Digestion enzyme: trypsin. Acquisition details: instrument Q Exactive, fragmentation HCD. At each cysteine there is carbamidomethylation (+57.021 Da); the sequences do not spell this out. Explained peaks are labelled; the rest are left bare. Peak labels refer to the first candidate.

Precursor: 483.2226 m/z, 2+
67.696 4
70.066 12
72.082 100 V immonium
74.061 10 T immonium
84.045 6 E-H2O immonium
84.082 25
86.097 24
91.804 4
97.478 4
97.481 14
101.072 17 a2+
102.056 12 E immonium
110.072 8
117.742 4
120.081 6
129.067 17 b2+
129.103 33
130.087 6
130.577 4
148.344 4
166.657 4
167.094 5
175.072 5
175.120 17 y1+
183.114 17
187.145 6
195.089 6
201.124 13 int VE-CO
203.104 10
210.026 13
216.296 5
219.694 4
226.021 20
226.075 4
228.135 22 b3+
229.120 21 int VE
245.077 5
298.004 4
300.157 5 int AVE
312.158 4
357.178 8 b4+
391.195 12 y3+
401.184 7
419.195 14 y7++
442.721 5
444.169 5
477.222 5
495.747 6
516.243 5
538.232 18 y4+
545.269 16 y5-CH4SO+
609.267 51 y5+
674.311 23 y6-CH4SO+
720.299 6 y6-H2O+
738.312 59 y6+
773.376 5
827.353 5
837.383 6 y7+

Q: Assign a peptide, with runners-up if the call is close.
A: {"GAVEAM[Oxidation]TDR": "very strong"}

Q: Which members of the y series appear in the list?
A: y1, y3, y4, y5, y6 and y7.

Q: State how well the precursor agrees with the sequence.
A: theoretical_mz=483.2215; error=+2.3 ppm.

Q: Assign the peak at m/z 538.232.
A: The peak at m/z 538.232 comes from y4+, that is, the last 4 residues (MTDR), charge 1+.